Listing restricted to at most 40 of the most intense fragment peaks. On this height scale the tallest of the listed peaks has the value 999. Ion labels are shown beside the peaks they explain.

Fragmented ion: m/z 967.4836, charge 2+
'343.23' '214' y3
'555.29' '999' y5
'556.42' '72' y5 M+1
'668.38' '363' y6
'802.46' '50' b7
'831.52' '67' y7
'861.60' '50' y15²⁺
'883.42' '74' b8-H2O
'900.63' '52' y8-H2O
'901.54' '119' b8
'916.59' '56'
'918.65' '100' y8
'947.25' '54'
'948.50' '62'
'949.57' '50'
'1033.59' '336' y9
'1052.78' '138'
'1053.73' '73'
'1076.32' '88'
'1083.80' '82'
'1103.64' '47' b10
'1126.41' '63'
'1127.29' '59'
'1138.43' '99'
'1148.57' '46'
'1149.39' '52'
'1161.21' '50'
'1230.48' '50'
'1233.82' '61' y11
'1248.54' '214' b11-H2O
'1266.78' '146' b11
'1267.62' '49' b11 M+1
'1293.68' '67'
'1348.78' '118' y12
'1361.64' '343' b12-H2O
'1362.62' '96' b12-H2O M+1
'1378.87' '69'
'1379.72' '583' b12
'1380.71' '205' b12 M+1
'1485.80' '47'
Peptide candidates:
* IVELMDTVDSYIPDPAR, probability 0.99
Modifications: none
Precursor error: +1.2 ppm
Intensity explained: 78%
Backbone bonds with an ion: 10 of 16
Protein match: Elongation factor Tu (tuf, A0A1M5ZS90)
Location: 190-206
Taxon: Butyrivibrio fibrisolvens
Measured neutral mass: 1932.953 Da

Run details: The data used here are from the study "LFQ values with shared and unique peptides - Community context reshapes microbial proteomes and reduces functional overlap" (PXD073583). Sample conditions: medium: YCFA medium. The protein sample was treated with trypsin for digestion. Which fragmentation method? CID. Fragment m/z values are accurate only to about 0.5.